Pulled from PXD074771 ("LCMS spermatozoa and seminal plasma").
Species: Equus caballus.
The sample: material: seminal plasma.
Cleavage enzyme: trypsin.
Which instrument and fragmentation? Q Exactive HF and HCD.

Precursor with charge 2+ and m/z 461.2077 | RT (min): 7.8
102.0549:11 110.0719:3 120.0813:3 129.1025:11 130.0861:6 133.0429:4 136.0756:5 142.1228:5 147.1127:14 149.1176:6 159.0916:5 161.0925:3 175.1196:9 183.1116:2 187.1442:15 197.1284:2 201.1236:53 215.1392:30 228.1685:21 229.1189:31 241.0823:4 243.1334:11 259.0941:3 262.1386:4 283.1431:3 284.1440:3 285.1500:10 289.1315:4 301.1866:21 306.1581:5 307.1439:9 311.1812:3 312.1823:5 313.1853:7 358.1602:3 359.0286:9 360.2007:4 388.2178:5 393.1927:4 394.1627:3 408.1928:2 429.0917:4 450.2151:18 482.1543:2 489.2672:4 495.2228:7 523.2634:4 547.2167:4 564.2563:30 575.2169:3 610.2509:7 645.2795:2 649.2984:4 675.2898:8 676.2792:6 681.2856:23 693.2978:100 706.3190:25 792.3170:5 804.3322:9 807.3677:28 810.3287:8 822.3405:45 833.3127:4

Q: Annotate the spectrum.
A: E immonium (102.0549) | y1 (175.1196) | a2 (201.1236) | b2 (229.1189) | internal-EE-H2O (241.0823) | internal-EE (259.0941) | y2-NH3 (289.1315) | y2 (306.1581) | b3 (358.1602) | y3 (393.1927) | y4 (450.2151) | y5 (564.2563) | y6-H2O (675.2898) | y6-NH3 (676.2792) | y6 (693.2978) | y7-H2O (804.3322) | y7 (822.3405)

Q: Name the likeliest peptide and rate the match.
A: VEENGSMR (very strong)
Another precursor seems to contribute: ITGC[Carbamidomethyl]TSPGK/2 at m/z 460.73, with y1 (147.1127) | b2 (215.1392) | y3 (301.1866) | y4 (388.2178) | y5 (489.2672) | y6 (649.2984) | y7 (706.3190) | y8 (807.3677)